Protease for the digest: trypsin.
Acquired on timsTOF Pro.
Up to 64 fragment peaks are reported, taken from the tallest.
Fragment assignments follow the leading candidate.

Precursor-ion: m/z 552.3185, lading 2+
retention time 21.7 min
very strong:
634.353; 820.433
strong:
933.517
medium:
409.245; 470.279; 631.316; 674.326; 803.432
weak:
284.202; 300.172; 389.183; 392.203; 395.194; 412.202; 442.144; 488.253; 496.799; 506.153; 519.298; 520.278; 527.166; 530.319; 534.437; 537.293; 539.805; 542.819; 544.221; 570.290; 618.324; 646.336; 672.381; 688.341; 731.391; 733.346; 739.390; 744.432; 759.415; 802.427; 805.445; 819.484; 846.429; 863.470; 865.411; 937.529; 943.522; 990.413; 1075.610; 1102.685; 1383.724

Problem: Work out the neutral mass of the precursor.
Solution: 1102.622 Da, i.e. (m/z − 1.00728) × 2.

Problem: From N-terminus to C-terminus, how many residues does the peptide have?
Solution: It contains 9 residues.

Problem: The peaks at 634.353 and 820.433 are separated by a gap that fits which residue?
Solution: Observed difference: 186.080. Matching residue: tryptophan (W). Residue mass: 186.079.

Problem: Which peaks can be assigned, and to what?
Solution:
284.202	b3
300.172	IW internal
389.183	PQY internal
409.245	y3
470.279	b4
488.253	PQYV internal
520.278	y4-17
537.293	y4
634.353	y5
820.433	y6
933.517	y7

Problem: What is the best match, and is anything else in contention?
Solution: AVIWPQYVK
Probability correct: 99%